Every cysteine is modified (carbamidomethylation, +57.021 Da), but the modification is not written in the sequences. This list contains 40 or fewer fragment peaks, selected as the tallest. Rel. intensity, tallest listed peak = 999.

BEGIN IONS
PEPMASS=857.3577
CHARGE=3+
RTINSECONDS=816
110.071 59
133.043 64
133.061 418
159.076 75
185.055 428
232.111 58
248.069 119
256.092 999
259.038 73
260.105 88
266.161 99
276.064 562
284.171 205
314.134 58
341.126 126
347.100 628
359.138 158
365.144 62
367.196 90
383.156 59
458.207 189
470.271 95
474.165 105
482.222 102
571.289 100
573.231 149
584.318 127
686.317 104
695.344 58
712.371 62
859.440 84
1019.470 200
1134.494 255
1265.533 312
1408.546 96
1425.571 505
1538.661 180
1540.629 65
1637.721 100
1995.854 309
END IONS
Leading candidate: DCAIDPTCVLCMDCFQNSVHK
Estimated probability: 0.99
Mods: only the fixed ones
Precursor error: -0.6 ppm
Explained intensity: 66%
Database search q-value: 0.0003
Precursor neutral mass: 2569.051 Da
Interpreted peaks:
110.071 imm. H
133.043 imm. C(cam)
232.111 int(CV-CO)
248.069 a2
260.105 int(CV)
266.161 y2-H2O
276.064 b2
284.171 y2
314.134 int(DPT)
341.126 int(PTC-H2O)
347.100 b3
359.138 int(PTC)
458.207 int(PTCV)
470.271 y4
474.165 int(DPTC)
571.289 int(PTCVL)
584.318 y5
695.344 y6-NH3
712.371 y6
859.440 y7
1019.470 y8
1134.494 y9
1265.533 y10
1408.546 y11-NH3
1425.571 y11
1538.661 y12
1637.721 y13
1995.854 y16

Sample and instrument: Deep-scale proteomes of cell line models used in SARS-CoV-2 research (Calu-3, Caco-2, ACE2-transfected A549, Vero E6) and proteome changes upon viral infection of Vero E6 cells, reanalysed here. Protease used: trypsin. The mass spectrometer used for acquisition was Orbitrap Fusion Lumos.